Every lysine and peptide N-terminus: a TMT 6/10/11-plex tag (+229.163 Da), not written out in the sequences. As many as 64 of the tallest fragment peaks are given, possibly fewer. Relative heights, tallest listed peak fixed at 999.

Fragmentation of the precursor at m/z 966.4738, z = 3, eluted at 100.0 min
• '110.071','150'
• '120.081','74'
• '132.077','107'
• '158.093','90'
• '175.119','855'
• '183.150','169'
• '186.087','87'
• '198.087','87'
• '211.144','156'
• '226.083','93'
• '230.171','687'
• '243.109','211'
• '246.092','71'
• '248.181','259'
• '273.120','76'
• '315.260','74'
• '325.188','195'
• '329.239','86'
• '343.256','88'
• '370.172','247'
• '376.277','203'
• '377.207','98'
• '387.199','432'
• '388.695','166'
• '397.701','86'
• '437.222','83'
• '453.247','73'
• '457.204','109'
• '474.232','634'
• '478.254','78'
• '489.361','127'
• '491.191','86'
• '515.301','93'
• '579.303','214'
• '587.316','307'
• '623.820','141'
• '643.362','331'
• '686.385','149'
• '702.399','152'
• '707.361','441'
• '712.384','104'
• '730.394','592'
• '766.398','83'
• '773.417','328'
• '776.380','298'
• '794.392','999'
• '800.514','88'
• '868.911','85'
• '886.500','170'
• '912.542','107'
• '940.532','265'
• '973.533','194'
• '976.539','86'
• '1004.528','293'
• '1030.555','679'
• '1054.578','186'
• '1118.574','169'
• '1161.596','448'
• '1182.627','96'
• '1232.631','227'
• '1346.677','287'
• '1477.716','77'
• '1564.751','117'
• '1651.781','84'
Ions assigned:
158.093	y1-NH3
175.119	y1
183.150	PL-CO internal
186.087	NA internal
211.144	PL internal
230.171	whole tag
243.109	NQ internal
246.092	MN internal
273.120	y2-NH3
325.188	PLN internal
370.172	y3-NH3
377.207	b1
387.199	y3
453.247	PLNQ internal
457.204	y4-NH3
474.232	y4
478.254	b2
515.301	b3-CH4SO
579.303	b3
587.316	y5
643.362	b4-CH4SO
686.385	y6
707.361	b4
730.394	b5-CH4SO
766.398	a5
773.417	y7
776.380	b5-H2O
794.392	b5
886.500	y8
940.532	b7-CH4SO
973.533	y9
976.539	a7
1004.528	b7
1030.555	y10
1054.578	b8-CH4SO
1118.574	b8
1161.596	y11
1182.627	b9-CH4SO
1232.631	y12
1346.677	y13
1477.716	y14
1564.751	y15
1651.781	y16
Sequences that fit:
1) M(+15.99)TTQSPLNQSSMNAMGSLSVLSPDR 99%
Modifications: oxidation on M1
Chemical formula: C115[13C]4H202N33[15N]O43S3
Calculated monoisotopic mass: 2896.3932 Da
Explained intensity: 82%
Bond coverage: 22 of 24
From protein: Stalled ribosome sensor GCN1 (GCN1, Q92616)
Residues: 713-737
Protein's organism: Homo sapiens
Measured neutral mass: 2896.400 Da

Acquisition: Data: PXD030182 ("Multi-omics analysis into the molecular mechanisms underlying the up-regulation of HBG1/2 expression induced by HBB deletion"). The sample analysed here came from Homo sapiens. Conditions of this sample: strain: HUDEP2; material: cells; mixed conditions: wild type and HBB knockout. Proteolysis: trypsin. The fragmentation method was HCD, and the measurements were made on LTQ Orbitrap.